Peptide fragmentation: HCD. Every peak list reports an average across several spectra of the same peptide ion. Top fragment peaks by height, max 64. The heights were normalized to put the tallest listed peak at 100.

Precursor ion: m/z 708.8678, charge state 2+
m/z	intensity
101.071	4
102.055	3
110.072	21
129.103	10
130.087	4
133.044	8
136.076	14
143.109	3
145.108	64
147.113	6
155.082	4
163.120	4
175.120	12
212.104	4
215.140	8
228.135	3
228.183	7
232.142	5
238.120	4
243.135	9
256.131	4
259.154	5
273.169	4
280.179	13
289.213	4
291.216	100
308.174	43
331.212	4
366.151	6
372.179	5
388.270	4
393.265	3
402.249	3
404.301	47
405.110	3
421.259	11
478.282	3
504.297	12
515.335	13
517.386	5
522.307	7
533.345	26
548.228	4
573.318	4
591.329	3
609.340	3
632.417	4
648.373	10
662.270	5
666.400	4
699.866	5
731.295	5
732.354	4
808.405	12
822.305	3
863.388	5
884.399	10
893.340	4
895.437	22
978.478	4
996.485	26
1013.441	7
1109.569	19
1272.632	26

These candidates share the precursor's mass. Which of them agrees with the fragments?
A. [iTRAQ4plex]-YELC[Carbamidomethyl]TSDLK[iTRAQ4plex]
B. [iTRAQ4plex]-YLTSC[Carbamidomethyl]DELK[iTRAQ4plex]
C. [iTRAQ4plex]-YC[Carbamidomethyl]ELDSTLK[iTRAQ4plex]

Candidate B. The b and y ions that match come to 5 for A, 14 for B and 5 for C.

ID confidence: 99%
Peak labels:
291.216 y1
145.108 tag ion
404.301 y2
308.174 b1
996.485 y7
533.345 y3
895.437 y6
1109.569 y8
136.076 imm(Y)
280.179 a1
515.335 y3-H2O
504.297 b3-H2O
808.405 y5
421.259 b2
648.373 y4
884.399 b6
243.135 internal EL
215.140 internal LT
133.044 imm(C(cam))
1013.441 b7
522.307 b3
699.866 precursor-H2O++
978.478 y7-H2O
102.055 imm(E)
591.329 b4-H2O
393.265 a2
609.340 b4
405.110 internal C[Carbamidomethyl]DE